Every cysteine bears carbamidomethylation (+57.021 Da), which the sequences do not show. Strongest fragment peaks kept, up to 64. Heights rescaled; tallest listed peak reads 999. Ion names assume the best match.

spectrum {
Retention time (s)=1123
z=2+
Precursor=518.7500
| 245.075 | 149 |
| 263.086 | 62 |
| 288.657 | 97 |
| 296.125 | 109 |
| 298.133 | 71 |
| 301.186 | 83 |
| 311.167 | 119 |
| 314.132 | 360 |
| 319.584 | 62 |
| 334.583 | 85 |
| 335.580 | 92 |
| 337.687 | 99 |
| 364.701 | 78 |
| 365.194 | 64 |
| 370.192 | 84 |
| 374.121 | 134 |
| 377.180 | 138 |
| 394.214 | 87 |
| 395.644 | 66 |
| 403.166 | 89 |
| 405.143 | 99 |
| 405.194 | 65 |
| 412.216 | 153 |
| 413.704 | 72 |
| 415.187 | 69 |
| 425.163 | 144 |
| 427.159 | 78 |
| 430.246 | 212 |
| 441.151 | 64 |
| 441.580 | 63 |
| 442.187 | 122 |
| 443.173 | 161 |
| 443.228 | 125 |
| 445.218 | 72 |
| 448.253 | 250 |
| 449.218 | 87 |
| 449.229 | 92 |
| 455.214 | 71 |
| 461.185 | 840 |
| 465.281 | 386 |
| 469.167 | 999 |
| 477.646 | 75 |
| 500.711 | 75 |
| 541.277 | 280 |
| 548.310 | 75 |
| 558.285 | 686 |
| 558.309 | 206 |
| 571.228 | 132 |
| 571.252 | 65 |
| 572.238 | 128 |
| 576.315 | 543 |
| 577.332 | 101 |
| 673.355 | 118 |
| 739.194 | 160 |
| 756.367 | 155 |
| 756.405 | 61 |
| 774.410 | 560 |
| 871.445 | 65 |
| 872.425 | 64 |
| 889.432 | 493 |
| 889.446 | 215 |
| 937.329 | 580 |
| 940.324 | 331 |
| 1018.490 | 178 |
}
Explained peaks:
mz,ion
263.086,y2
461.185,y4
301.186,b3
448.253,b4
576.315,b5
288.657,b5^2+
673.355,b6
774.410,b7
889.446,b8
445.218,b8^2+
245.075,y2-H2O
443.173,y4-H2O
571.228,y5-H2O
430.246,b4-H2O
558.309,b5-H2O
756.405,b7-H2O
871.445,b8-H2O
872.425,b8-NH3
296.125,internal PTD-H2O
314.132,internal PTD
377.180,internal TFQ
Best candidate: KATFQPTDE (confidence 98%)
PTMs: none
Molecular formula: C45H69N11O17
Theoretical neutral mass: 1035.4873 Da
Precursor error: -1.8 ppm
Explained intensity: 38%
Bonds covered: 6 of 8
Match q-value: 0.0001
Species: Caulobacter vibrioides
Measured neutral mass: 1035.485 Da

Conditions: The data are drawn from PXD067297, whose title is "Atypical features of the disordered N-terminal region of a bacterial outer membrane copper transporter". The sample material stems from Caulobacter vibrioides NA1000. Sample conditions: strain: NA1000; medium: PYE. enzyme=trypsin. The data come from timsTOF Pro.